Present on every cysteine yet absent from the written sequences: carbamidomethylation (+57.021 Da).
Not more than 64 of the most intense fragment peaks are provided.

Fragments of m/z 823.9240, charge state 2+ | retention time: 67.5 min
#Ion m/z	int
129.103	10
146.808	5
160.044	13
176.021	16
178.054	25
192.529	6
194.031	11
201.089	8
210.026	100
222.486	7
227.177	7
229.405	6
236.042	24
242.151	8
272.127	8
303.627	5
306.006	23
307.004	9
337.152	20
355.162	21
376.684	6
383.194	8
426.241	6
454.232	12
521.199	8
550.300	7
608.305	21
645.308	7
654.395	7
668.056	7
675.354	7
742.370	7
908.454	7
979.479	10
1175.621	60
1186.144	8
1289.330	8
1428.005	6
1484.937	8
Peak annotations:
- y1-18, 129.103
- b2, 201.089
- int VAA, 242.151
- b3, 272.127
- b4-18, 355.162
- b5-18, 454.232
- y5, 608.305
- y8, 908.454
- y9, 979.479
- y11, 1175.621
First choice: EAATVPVAATQPSYNK
Posterior probability: 90%
Molecular formula: C72H115N19O25 | Monoisotopic mass: 1645.8312 Da | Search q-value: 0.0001 | Observed mass: 1645.833 Da | Order not fixed by the main ion series: E1-A2, T4-V5, P6-V7, A9-Q11, P12-K16

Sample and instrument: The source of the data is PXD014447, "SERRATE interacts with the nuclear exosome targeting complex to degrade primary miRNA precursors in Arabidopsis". Sampled organism(s): Arabidopsis thaliana. Digestion of the proteins employed trypsin. Instrument | Q Exactive.